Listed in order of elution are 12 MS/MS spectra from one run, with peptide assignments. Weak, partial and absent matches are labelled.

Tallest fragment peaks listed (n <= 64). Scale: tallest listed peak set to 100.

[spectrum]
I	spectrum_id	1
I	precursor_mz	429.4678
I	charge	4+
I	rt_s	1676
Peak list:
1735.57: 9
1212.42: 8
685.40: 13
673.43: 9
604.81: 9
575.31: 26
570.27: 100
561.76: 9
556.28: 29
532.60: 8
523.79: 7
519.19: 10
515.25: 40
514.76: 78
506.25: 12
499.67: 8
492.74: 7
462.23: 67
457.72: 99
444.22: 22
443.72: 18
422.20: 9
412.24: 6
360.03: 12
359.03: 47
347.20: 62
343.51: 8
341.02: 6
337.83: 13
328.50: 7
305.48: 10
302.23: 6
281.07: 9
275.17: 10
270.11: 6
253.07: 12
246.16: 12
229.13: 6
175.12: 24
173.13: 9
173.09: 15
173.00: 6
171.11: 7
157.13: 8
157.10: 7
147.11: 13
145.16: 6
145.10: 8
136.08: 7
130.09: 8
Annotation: 175.12 = y1 | 246.16 = y2 | 347.20 = y3 | 462.23 = y4 | 575.31 = y5 | 422.20 = b7²⁺ | 457.72 = b8²⁺ | 305.48 = b8³⁺ | 506.25 = b9²⁺ | 337.83 = b9³⁺ | 570.27 = b10²⁺ | 229.13 = y2-NH3 | 444.22 = y4-H2O | 561.76 = b10-NH3²⁺ | 145.10 = int. TA-CO | 173.09 = int. TA
Likeliest peptide: TC(+57.02)RPDRGAPQLDTAR isolated at M+1 (99%)

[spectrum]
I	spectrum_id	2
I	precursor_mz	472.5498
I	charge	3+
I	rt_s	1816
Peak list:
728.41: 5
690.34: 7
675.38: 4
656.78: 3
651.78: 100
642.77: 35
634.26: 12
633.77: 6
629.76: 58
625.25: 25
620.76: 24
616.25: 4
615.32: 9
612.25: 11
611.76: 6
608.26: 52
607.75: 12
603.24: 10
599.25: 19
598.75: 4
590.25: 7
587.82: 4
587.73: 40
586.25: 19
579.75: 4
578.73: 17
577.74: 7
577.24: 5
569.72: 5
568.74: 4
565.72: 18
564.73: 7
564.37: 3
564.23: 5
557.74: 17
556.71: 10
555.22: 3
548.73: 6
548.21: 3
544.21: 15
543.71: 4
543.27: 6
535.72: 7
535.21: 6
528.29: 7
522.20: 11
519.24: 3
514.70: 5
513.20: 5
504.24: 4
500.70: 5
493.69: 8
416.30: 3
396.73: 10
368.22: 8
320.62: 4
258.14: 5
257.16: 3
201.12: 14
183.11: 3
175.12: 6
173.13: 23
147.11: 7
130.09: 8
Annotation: 147.11 = y1 | 557.74 = y11²⁺ | 608.26 = y12²⁺ | 651.78 = y13²⁺ | 201.12 = b2 | 130.09 = y1-NH3 | 257.16 = y2-H2O | 258.14 = y2-NH3 | 548.73 = y11-H2O²⁺ | 599.25 = y12-H2O²⁺ | 642.77 = y13-H2O²⁺ | 183.11 = b2-H2O | 173.13 = a2
Likeliest peptide: ISTGGGETGETLQK plus a calcium ion in place of two protons (+37.947 Da), site not determined (40%)

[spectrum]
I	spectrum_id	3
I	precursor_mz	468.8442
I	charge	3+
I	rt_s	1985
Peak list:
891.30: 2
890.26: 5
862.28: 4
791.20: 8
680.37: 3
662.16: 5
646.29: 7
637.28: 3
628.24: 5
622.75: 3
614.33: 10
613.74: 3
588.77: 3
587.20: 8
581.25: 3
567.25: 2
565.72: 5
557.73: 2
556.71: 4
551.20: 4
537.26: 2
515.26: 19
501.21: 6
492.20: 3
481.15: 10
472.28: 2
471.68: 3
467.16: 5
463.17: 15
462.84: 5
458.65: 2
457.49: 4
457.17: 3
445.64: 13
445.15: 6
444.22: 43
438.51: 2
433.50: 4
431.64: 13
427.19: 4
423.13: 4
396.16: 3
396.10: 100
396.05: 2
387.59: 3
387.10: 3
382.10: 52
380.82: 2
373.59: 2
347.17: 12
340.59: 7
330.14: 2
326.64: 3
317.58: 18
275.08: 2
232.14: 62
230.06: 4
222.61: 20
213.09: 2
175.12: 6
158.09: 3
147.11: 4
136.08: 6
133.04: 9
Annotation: 175.12 = y1 | 232.14 = y2 | 347.17 = y3 | 444.22 = y4 | 222.61 = y4²⁺ | 515.26 = y5 | 614.33 = y6 | 565.72 = y10²⁺ | 622.75 = y11²⁺ | 275.08 = b2 | 662.16 = b5 | 791.20 = b6 | 890.26 = b7 | 158.09 = y1-NH3 | 330.14 = y3-NH3 | 427.19 = y4-NH3 | 613.74 = y11-H2O²⁺ | 133.04 = a1 | 462.84 = p-H2O³⁺ | 463.17 = p-NH3³⁺ | 213.09 = int. PD | 136.08 = immonium Y
Likeliest peptide: C(+57.02)NEGYEVAPDGR and a calcium ion in place of two protons (+37.947 Da), position not fixed by the fragments (90%)

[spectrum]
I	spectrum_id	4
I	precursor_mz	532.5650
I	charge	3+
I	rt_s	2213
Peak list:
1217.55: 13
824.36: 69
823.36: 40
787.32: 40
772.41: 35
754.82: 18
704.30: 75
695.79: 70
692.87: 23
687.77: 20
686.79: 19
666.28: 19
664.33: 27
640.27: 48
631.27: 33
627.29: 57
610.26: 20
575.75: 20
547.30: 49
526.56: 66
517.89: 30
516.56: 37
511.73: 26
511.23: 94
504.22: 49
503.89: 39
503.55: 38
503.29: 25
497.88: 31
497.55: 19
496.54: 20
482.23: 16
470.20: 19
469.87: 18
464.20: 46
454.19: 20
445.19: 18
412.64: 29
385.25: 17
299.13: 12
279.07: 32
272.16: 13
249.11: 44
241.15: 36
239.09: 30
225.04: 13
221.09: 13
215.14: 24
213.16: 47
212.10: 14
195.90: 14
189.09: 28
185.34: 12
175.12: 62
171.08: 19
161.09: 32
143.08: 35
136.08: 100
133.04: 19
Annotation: 175.12 = y1 | 547.30 = y4 | 772.41 = y6 | 575.75 = y9²⁺ | 640.27 = y10²⁺ | 704.30 = y11²⁺ | 754.82 = y12²⁺ | 503.55 = y12³⁺ | 189.09 = b2 | 631.27 = y10-H2O²⁺ | 695.79 = y11-NH3²⁺ | 171.08 = b2-H2O | 299.13 = b3-H2O | 161.09 = a2 | 526.56 = p-H2O³⁺ | 503.89 = y12³⁺ iso1 | 504.22 = y12³⁺ iso2
Likeliest peptide: STQEEPNPQPFQR with a calcium ion in place of two protons (+37.947 Da); the site is not settled (90%)

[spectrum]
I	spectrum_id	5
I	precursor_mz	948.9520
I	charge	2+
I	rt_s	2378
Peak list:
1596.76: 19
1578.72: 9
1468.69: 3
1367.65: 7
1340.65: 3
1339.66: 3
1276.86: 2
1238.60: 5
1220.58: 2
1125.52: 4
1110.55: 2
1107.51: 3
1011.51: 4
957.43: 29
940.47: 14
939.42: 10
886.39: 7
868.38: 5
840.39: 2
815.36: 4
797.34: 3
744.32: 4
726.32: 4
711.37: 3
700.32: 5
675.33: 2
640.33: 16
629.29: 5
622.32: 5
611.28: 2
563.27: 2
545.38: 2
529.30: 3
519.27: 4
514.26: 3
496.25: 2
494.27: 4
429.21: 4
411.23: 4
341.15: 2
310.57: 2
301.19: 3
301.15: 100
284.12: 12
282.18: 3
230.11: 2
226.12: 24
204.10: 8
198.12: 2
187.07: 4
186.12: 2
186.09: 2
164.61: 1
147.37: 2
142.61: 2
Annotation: 204.10 = y2 | 301.15 = y3 | 429.21 = y4 | 940.47 = y9 | 1011.51 = y10 | 187.07 = b2 | 514.26 = b6 | 629.29 = b7 | 744.32 = b8 | 815.36 = b9 | 886.39 = b10 | 957.43 = b11 | 1125.52 = b13 | 563.27 = b13²⁺ | 1238.60 = b14 | 1367.65 = b15 | 1468.69 = b16 | 1596.76 = b17 | 186.09 = y2-H2O | 284.12 = y3-NH3 | 496.25 = b6-H2O | 611.28 = b7-H2O | 797.34 = b9-H2O | 868.38 = b10-H2O | 939.42 = b11-H2O | 1107.51 = b13-H2O | 1220.58 = b14-H2O | 675.33 = b15-H2O²⁺ | 230.11 = a3 | 186.12 = int. GK | 198.12 = int. QP-CO | 226.12 = int. QP | 282.18 = int. PAL | 640.33 = int. PALETQ
Likeliest peptide: EGAGKADDAAAPALETQPQG (99%)

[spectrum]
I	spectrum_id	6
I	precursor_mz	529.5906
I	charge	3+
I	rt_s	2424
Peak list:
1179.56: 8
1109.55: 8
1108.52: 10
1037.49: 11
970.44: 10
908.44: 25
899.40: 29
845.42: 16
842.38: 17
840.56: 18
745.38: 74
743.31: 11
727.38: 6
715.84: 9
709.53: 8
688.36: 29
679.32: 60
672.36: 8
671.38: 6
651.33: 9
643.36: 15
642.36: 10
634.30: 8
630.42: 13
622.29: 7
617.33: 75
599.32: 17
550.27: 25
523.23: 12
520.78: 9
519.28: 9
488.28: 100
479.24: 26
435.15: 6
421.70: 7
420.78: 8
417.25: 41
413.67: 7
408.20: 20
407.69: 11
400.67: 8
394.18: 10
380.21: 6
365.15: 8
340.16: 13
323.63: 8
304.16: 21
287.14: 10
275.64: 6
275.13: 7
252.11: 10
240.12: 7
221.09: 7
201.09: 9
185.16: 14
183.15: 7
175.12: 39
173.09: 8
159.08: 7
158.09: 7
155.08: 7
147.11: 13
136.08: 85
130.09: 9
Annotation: 175.12 = y1 | 304.16 = y2 | 417.25 = y3 | 488.28 = y4 | 617.33 = y5 | 688.36 = y6 | 745.38 = y7 | 908.44 = y8 | 1037.49 = y9 | 1108.52 = y10 | 1179.56 = y11 | 715.84 = y14²⁺ | 408.20 = b4 | 479.24 = b5 | 240.12 = b5²⁺ | 550.27 = b6 | 275.64 = b6²⁺ | 679.32 = b7 | 340.16 = b7²⁺ | 842.38 = b8 | 421.70 = b8²⁺ | 899.40 = b9 | 970.44 = b10 | 158.09 = y1-NH3 | 287.14 = y2-NH3 | 599.32 = y5-H2O | 727.38 = y7-H2O | 380.21 = a4 | 651.33 = a7 | 173.09 = int. AE-CO | 201.09 = int. AE | 221.09 = int. YG | 252.11 = int. GGH | 136.08 = immonium Y
Likeliest peptide: (+57.02)-VGGHAAEYGAEALER (60%); VGGH(+57.02)AAEYGAEALER (10%)
Too few site-determining ions to place the modification firmly.

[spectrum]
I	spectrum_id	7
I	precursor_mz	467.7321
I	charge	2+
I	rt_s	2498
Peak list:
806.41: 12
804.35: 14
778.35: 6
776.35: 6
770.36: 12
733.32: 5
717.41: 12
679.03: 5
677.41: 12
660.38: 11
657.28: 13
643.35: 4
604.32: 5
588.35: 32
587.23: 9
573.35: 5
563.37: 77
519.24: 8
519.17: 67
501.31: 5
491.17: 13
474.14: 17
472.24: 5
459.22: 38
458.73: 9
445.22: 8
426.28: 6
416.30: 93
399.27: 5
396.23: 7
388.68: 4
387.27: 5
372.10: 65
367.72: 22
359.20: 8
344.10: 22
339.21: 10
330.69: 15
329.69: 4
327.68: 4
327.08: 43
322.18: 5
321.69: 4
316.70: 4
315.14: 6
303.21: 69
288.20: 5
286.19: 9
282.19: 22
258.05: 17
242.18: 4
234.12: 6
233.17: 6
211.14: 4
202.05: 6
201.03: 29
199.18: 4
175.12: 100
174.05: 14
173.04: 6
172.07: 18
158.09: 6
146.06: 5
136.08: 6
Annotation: none
Likeliest peptide: none found

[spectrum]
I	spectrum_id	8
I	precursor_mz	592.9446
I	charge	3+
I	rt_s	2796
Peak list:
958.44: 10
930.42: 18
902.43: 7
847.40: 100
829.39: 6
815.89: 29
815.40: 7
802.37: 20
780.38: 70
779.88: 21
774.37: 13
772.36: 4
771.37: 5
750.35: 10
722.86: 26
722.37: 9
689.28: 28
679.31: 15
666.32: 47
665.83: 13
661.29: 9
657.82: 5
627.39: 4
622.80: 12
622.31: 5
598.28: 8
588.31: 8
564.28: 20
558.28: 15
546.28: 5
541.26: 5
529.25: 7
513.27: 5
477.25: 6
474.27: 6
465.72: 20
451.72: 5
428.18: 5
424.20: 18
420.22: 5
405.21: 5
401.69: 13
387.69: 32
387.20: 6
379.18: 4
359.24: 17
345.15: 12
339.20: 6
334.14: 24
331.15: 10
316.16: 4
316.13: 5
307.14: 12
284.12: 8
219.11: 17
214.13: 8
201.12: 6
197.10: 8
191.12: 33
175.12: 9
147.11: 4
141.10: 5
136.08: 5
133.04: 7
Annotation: 147.11 = y1 | 307.14 = y2 | 420.22 = y3 | 477.25 = y4 | 564.28 = y5 | 679.31 = y6 | 750.35 = y7 | 847.40 = y8 | 424.20 = y8²⁺ | 214.13 = b2 | 529.25 = b4 | 689.28 = b5 | 345.15 = b5²⁺ | 802.37 = b6 | 401.69 = b6²⁺ | 930.42 = b7 | 465.72 = b7²⁺ | 661.29 = y6-H2O | 331.15 = y6-H2O²⁺ | 829.39 = y8-H2O | 958.44 = y9-NH3 | 197.10 = b2-NH3 | 598.28 = b10-H2O²⁺ | 774.37 = a6 | 902.43 = a7 | 284.12 = int. PAD | 316.13 = int. PW(+31.99) | 339.20 = int. LQP | 428.18 = int. PADSG | 541.26 = int. PADSGL | 133.04 = immonium C(cam)
Likeliest peptide: GRPW(+31.99)C(+57.02)LQPADSGLC(+57.02)K (90%)

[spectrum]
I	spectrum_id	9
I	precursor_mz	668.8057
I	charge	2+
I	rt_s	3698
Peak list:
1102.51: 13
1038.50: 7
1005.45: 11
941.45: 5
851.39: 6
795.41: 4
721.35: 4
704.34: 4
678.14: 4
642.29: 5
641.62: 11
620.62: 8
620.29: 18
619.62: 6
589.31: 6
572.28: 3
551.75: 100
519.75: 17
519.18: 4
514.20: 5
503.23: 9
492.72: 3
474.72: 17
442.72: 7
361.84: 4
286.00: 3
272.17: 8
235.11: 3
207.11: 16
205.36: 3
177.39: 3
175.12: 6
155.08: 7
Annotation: 175.12 = y1 | 272.17 = y2 | 589.31 = y4 | 704.34 = y5 | 474.72 = y7²⁺ | 1005.45 = y8 | 503.23 = y8²⁺ | 1102.51 = y9 | 551.75 = y9²⁺ | 235.11 = b2 | 572.28 = y4-NH3 | 442.72 = y7-CH4SO²⁺ | 941.45 = y8-CH4SO | 1038.50 = y9-CH4SO | 519.75 = y9-CH4SO²⁺ | 207.11 = a2 | 155.08 = int. PG | 514.20 = int. PGPM(+15.99)D
Likeliest peptide: SFPGPM(+15.99)DW(+31.99)VPR (85%)

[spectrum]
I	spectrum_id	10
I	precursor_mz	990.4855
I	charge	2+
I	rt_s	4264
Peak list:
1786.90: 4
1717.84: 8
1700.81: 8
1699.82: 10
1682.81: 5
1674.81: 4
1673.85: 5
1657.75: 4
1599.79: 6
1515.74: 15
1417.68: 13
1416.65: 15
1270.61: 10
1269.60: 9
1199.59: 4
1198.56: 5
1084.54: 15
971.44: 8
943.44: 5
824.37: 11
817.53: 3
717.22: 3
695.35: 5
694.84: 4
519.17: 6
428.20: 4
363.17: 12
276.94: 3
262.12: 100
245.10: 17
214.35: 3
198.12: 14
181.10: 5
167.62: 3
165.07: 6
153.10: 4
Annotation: 824.37 = b8 | 971.44 = b9 | 1084.54 = b10 | 1198.56 = b11 | 1269.60 = b12 | 1416.65 = b13 | 1515.74 = b14 | 1717.84 = b16 | 245.10 = y2-H2O | 1699.82 = b16-H2O | 1700.81 = b16-NH3 | 1270.61 = b12 iso1
Likeliest peptide: IMEQGGAHFINAFVTTP(+15.99)M (60%); IMEQGGAHFINAFVTTPM(+15.99) (15%)
Too few site-determining ions to place the modification firmly.

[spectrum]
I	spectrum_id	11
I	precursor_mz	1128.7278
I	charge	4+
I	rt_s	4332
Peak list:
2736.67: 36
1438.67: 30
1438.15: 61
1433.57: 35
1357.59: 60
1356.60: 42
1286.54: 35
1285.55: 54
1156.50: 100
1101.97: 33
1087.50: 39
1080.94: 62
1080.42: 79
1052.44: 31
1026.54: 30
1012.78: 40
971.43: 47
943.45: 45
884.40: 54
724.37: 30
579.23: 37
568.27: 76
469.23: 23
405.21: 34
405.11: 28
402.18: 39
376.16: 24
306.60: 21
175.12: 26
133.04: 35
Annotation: 175.12 = y1 | 405.21 = y3 | 568.27 = y4 | 724.37 = y6 | 884.40 = y7 | 971.43 = y8 | 1156.50 = y10 | 1285.55 = y11 | 1356.60 = y12 | 579.23 = b5 | 943.45 = b17²⁺ | 133.04 = immonium C(cam) | 1357.59 = y12 iso1
Likeliest peptide: ALSM(+15.99)C(+57.02)PPSPLGC(+57.02)ELVKEPGC(+57.02)GC(+57.02)C(+57.02)MTC(+57.02)ALAEGQSC(+57.02)GVYTER isolated at M+3 (85%)

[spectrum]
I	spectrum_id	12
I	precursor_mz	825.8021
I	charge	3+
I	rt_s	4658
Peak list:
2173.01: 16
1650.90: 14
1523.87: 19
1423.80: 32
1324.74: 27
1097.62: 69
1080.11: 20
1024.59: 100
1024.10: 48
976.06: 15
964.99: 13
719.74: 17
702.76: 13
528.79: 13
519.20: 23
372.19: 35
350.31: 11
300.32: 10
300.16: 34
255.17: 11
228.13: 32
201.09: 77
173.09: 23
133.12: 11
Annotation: 1024.59 = y19²⁺ | 228.13 = b2 | 1324.74 = b13 | 1650.90 = b16-NH3
Likeliest peptide: VQTPLLRATVASSSQKFQDLGVK isolated at M+2 (55%)

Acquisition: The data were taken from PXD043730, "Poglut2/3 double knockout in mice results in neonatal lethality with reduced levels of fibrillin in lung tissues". This one is from Mus musculus. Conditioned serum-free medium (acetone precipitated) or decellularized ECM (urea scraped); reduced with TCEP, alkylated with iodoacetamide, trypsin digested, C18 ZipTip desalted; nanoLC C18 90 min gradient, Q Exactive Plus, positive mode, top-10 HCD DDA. Protease: trypsin. Method used for fragmentation: HCD.